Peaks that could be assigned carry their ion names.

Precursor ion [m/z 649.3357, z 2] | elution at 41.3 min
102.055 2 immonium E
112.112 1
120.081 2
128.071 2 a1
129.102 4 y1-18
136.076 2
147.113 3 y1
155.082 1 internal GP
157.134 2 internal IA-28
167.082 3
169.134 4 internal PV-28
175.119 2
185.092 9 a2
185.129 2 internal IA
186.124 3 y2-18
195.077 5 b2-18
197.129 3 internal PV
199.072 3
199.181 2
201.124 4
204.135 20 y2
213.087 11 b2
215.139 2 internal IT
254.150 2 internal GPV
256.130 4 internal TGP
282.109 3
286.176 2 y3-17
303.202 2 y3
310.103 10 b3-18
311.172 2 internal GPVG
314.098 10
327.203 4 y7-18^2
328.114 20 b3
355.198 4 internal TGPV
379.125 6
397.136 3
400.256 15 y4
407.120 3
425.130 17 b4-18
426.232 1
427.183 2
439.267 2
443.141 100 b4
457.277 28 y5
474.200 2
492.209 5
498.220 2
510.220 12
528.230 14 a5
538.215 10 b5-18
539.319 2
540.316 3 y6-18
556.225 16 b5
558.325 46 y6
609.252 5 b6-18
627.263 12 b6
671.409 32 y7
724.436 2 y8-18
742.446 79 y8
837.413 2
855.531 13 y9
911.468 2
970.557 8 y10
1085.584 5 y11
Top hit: [Delta:H(2)C(2)]-EGDDIAITGPVGK (confidence 85%)
Mods: an acetaldehyde adduct on the N-terminus
Calculated monoisotopic mass: 1296.6561 Da
Error: +0.5 ppm
Explained intensity: 87%
Bond coverage: 11 of 12
From protein: Ferredoxin--NADP reductase (petH, Q55318)
Position in protein: 240-252
Organism: Synechocystis sp.

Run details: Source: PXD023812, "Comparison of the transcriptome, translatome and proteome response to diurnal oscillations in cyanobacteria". The sample material stems from Synechocystis sp. PCC 6803 substr. GT-I. Sample conditions: strain: PCC 6803 substrain GT-I; material: cells; medium: BG-11; setting: turbidostat photobioreactor, artificial day-night light regime, 7% CO2. enzyme=trypsin. These are HCD spectra acquired on Q Exactive HF.